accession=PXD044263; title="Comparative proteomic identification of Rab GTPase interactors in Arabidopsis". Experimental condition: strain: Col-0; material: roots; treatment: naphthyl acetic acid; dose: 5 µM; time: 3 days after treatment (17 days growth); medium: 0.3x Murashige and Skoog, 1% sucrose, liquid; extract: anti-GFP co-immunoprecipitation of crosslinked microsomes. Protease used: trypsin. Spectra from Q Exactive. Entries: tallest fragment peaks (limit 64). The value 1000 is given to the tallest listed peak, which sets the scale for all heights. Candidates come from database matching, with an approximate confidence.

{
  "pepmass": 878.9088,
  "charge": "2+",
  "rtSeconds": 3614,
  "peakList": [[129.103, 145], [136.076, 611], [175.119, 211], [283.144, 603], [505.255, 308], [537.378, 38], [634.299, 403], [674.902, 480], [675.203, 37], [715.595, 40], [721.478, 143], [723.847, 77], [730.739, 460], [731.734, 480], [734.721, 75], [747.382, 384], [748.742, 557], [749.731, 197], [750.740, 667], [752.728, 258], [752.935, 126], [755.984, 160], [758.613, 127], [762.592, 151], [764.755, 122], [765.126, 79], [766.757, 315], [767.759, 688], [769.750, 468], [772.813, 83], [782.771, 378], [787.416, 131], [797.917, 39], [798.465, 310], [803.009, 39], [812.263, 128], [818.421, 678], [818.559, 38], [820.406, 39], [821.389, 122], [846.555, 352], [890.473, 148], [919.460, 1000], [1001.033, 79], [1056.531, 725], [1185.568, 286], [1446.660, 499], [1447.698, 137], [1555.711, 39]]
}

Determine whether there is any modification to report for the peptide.
Yes. On the peptide: carbamidomethylation on C14.

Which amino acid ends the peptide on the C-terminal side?
Arginine, symbol R.

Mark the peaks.
136.076 imm Y, 175.119 y1+, 283.144 a2+, 505.255 y4+, 634.299 y5+, 723.847 y13++, 747.382 y6+, 818.421 y7+, 919.460 y8+, 1056.531 y9+, 1185.568 y10+

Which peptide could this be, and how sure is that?
FYGGFEHTALEVAC[Carbamidomethyl]R
How sure: high

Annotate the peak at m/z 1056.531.
It is y9+ at m/z 1056.531: the last 9 residues (HTALEVACR), charge 1+.